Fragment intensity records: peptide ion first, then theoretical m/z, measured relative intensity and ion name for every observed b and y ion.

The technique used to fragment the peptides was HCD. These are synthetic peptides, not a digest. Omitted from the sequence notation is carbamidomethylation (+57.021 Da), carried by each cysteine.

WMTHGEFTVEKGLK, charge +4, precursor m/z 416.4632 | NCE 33
147.113=100.0 y1
159.113=11.8 y3 2+
223.160=11.6 y4 2+
260.197=25.6 y2
317.218=76.3 y3
337.216=15.8 y6 2+
387.740=9.4 y7 2+
415.559=26.8 y11 3+
445.313=54.5 y4
461.274=14.3 y8 2+
492.922=11.2 y13 3+
554.306=15.1 y10 2+
556.234=21.5 b4
574.356=93.1 y5
622.835=20.1 y11 2+
673.424=49.8 y6
742.298=8.0 b6
774.472=27.7 y7
921.540=10.0 y8
1107.604=8.2 y10

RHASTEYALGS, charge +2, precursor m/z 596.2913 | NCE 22
106.050=1.1 y1
163.071=7.5 y2
276.155=12.0 y3
294.167=1.4 b2
341.667=0.9 b6 2+
347.193=3.8 y4
365.204=1.6 b3
423.199=19.2 b7 2+
452.236=1.0 b4
458.717=100.0 b8 2+
510.256=2.4 y5
515.259=54.8 b9 2+
543.770=47.1 b10 2+
553.284=1.3 b5
639.298=0.4 y6
682.327=5.0 b6
740.346=0.2 y7
827.378=0.5 y8
845.390=7.3 b7
898.415=1.0 y9
916.427=38.3 b8
1029.511=8.6 b9
1086.533=0.6 b10

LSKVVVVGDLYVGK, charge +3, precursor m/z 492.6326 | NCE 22
147.113=1.5 y1
201.123=3.2 b2
204.134=6.5 y2
264.181=0.8 b5 2+
290.179=2.9 y5 2+
303.203=8.9 y3
313.715=15.0 b6 2+
329.218=0.8 b3
347.692=1.9 y6 2+
363.250=12.1 b7 2+
376.203=5.8 y7 2+
391.760=2.0 b8 2+
425.737=24.9 y8 2+
428.287=3.0 b4
449.274=6.2 b9 2+
466.266=21.3 y4
475.271=1.8 y9 2+
505.816=0.5 b10 2+
527.355=22.2 b5
579.350=13.1 y5
626.424=81.1 b6
638.387=4.6 y12 2+
681.903=10.8 y13 2+
694.377=17.3 y6
725.492=8.9 b7
751.398=100.0 y7
782.513=2.1 b8
850.467=28.0 y8
897.540=7.3 b9
949.535=2.1 y9
1010.624=0.7 b10
1048.604=0.5 y10

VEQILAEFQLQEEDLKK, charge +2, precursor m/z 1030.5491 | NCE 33
147.113=2.5 y1
229.118=21.1 b2
275.208=6.7 y2
357.177=100.0 b3
388.292=7.1 y3
470.261=29.6 b4
503.319=8.3 y4
583.345=11.7 b5
632.361=12.2 y5
654.382=7.1 b6
739.380=2.1 y12 2+
761.404=11.1 y6
783.425=5.5 b7
795.922=4.8 y13 2+
852.464=1.7 y14 2+
889.463=11.4 y7
916.494=1.5 y15 2+
1002.547=21.4 y8
1130.605=14.2 y9
1277.674=32.5 y10
1406.716=28.4 y11
1477.753=43.8 y12
1590.837=24.2 y13
1703.921=2.4 y14

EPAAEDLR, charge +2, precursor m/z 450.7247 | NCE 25
175.119=12.0 y1
227.103=1.7 b2
266.640=0.9 y4 2+
288.203=63.6 y2
298.140=0.6 b3
302.158=5.8 y5 2+
337.677=18.9 y6 2+
369.177=0.6 b4
386.203=17.9 y7 2+
403.230=56.9 y3
498.219=0.2 b5
532.273=100.0 y4
603.310=55.0 y5
613.246=1.2 b6
674.347=74.2 y6
771.400=0.7 y7

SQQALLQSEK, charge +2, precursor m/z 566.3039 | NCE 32
147.113=11.1 y1
216.098=100.0 b2
276.155=6.7 y2
302.669=0.6 y5 2+
344.156=23.2 b3
359.211=1.7 y6 2+
363.187=41.5 y3
415.194=16.8 b4
458.759=1.2 y8 2+
491.246=35.8 y4
528.278=5.4 b5
604.330=65.7 y5
641.362=3.2 b6
717.414=58.8 y6
788.451=93.7 y7
916.510=94.6 y8

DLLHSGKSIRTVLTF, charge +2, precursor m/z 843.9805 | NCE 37
166.086=20.8 y1
229.118=48.3 b2
267.134=18.4 y2
479.261=23.0 b4
566.293=11.9 b5
604.841=8.5 b11 2+
604.854=8.5 y11 2+
654.375=6.2 b12 2+
673.383=34.7 y12 2+
710.917=4.9 b13 2+
729.925=6.6 y13 2+
736.435=8.2 y6
849.519=7.7 y7
936.551=24.2 y8
1064.646=11.2 y9
1121.668=53.2 y10
1208.700=100.0 y11
1345.759=24.4 y12

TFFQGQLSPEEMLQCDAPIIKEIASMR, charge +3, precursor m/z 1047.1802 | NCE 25
175.119=2.8 y1
249.123=30.9 b2
393.191=2.0 y3
396.192=14.4 b3
464.229=3.4 y4
524.250=13.7 b4
577.313=2.5 y5
579.339=6.0 y10 2+
581.272=6.8 b5
614.858=7.1 y11 2+
672.371=1.0 y12 2+
706.355=4.4 y6
709.330=12.8 b6
752.387=5.2 y13 2+
816.416=6.0 y14 2+
822.414=20.1 b7
834.450=4.3 y7
872.958=4.9 y15 2+
909.446=18.1 b8
938.478=4.9 y16 2+
1002.999=4.3 y17 2+
1006.499=1.3 b9
1067.521=2.7 y18 2+
1116.047=96.4 y19 2+
1135.542=1.1 b10
1157.671=8.5 y10
1159.563=100.0 y20 2+
1216.105=46.2 y21 2+
1217.593=14.3 b21 2+
1228.708=6.9 y11
1280.134=13.3 y22 2+
1308.645=63.6 y23 2+
1343.735=2.7 y12
1372.674=12.2 y24 2+
1374.175=3.9 b24 2+
1446.209=9.8 y25 2+
1503.766=3.5 y13
1631.824=2.6 y14

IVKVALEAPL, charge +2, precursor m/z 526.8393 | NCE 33
132.102=6.4 y1
213.160=3.5 b2
229.155=100.0 y2
300.192=7.9 y3
341.255=1.3 b3
377.247=0.8 b7 2+
412.766=0.8 b8 2+
440.323=3.3 b4
511.360=4.2 b5
624.444=2.8 b6
753.487=4.6 b7
824.524=9.7 b8
840.519=4.7 y8
939.587=0.8 y9

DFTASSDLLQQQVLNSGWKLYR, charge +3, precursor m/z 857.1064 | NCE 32
175.119=53.7 y1
263.103=100.0 b2
338.182=32.4 y2
364.150=54.7 b3
451.266=37.7 y3
579.361=26.6 y4
746.407=18.7 y12 2+
810.436=33.6 y13 2+
822.462=26.6 y6
866.978=43.9 y14 2+
909.494=45.2 y7
923.520=15.3 y15 2+
1023.537=70.5 y8
1024.550=79.1 y17 2+
1068.066=53.7 y18 2+
1103.584=46.0 y19 2+
1136.621=83.1 y9
1154.108=28.3 y20 2+
1235.690=48.0 y10
1363.748=43.0 y11
1491.807=37.2 y12
1619.865=32.8 y13

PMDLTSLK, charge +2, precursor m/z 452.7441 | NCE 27
147.113=19.1 y1
229.101=19.7 b2
260.197=7.6 y2
344.127=18.7 b3
347.229=10.3 y3
448.277=13.1 y4
457.212=5.8 b4
558.259=3.1 b5
561.361=17.7 y5
645.291=4.6 b6
676.388=99.1 y6
758.375=1.1 b7
807.428=100.0 y7

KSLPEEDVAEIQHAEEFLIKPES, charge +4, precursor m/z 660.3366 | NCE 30
106.050=19.6 y1
278.160=2.7 b5 2+
287.166=4.4 y5 2+
329.218=19.9 b3
332.145=100.0 y3
342.682=2.8 b6 2+
343.708=6.9 y6 2+
400.195=10.0 b7 2+
449.729=5.5 b8 2+
460.240=48.4 y4
485.248=5.7 b9 2+
555.314=18.5 b5
573.324=57.2 y5
650.333=13.0 y11 2+
684.356=12.5 b6
686.408=22.2 y6
714.362=5.3 y12 2+
738.870=4.2 b13 2+
770.904=19.1 y13 2+
774.389=8.2 b14 2+
799.383=90.1 b7
833.477=11.7 y7
835.425=32.1 y14 2+
838.910=16.0 b15 2+
845.099=5.4 b22 3+
870.944=61.2 y15 2+
898.452=29.6 b8
903.431=60.9 b16 2+
920.478=5.4 y16 2+
962.519=8.6 y8
969.489=11.1 b9
976.965=38.8 b17 2+
1033.507=8.5 b18 2+
1091.562=5.2 y9
1098.531=9.8 b10
1211.615=4.1 b11
1299.658=4.2 y11